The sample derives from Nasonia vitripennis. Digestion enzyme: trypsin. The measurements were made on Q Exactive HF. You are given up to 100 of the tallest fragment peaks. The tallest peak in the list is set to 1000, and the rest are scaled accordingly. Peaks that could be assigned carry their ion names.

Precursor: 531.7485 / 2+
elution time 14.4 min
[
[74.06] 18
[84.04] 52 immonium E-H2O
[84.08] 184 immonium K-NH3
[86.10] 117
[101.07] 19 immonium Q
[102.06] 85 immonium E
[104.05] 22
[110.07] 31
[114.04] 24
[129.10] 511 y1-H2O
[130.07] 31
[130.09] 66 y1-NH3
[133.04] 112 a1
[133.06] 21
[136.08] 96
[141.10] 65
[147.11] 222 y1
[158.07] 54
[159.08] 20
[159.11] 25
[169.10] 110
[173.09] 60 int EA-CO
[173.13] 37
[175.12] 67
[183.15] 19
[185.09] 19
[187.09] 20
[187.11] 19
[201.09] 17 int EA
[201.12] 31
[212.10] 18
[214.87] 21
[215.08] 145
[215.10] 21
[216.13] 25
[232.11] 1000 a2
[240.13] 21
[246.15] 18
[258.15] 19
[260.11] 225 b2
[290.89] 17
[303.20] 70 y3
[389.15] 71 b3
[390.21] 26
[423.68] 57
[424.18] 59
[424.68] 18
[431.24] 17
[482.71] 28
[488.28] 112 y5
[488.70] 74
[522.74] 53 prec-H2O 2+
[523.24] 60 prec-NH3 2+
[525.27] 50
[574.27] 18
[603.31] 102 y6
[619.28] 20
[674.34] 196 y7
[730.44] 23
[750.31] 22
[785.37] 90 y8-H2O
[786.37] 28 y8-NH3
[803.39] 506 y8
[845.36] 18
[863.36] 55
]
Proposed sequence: C(cam)VEADGQGVK
Reliability: very high
Mods: carbamidomethylation on C1 | Monoisotopic mass: 1061.4812 Da | Explained intensity: 70% | Bond coverage: 6 of 9 | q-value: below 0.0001 | From protein: Polypeptide N-acetylgalactosaminyltransferase (100118765, A0A7M7G3H9) | Protein positions: 511-520 | Species: Nasonia vitripennis | Precursor neutral mass: 1061.482 Da | Order not shown by the fragments: C1-V2, G6-Q7, G8-V9